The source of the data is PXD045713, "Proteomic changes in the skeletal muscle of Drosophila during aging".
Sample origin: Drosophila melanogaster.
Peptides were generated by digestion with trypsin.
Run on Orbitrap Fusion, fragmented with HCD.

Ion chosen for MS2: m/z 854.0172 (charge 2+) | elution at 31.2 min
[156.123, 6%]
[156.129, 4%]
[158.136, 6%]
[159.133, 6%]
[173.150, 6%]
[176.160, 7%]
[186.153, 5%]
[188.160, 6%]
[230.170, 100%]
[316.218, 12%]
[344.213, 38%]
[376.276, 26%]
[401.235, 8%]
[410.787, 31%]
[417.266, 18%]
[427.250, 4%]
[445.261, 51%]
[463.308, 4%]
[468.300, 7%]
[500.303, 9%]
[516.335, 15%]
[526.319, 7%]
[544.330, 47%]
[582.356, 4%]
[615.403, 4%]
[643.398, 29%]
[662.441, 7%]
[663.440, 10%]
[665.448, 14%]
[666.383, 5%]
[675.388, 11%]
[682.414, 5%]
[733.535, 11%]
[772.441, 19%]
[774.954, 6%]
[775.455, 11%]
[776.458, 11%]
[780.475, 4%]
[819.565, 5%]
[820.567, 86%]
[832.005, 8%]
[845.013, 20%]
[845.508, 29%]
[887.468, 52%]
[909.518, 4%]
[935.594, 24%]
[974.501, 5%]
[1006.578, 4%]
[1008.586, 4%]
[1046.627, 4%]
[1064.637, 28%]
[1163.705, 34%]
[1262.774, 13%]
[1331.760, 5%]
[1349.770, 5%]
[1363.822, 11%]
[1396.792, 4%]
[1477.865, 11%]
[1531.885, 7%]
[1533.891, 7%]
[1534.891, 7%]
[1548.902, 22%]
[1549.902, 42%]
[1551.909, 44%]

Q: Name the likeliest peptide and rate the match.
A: [TMT6plex]-NTVVEDSK[TMT6plex]K[TMT6plex] - secure

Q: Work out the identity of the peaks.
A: intact tag (230.17) | a1 (316.22) | b1 (344.21) | y1 (376.28) | a2 (417.27) | b2-H2O (427.25) | b2 (445.26) | y4(2+) (468.30) | a3 (516.34) | b3-H2O (526.32) | b3 (544.33) | y6(2+) (582.36) | a4 (615.40) | b4 (643.40) | b8(2+) (666.38) | y8(2+) (682.41) | y2 (733.54) | b5 (772.44) | y3 (820.57) | p-H2O(2+) (845.01) | p-NH3(2+) (845.51) | b6 (887.47) | y4 (935.59) | b7 (974.50) | y5-H2O (1046.63) | y5 (1064.64) | y6 (1163.71) | y7 (1262.77) | b8 (1331.76) | y8 (1363.82)

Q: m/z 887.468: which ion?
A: At m/z 887.468: b6, corresponding to the first 6 residues (NTVVED), charge 1+.

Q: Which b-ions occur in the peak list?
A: b1, b2, b3, b4, b5, b6, b7 and b8.

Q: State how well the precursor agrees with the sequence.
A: Referenced to the computed m/z of 854.0164, the error is +0.9 ppm.

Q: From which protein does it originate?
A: Isoform C of 14-3-3 protein zeta (14-3-3zeta, P29310-3), residues 142 to 150.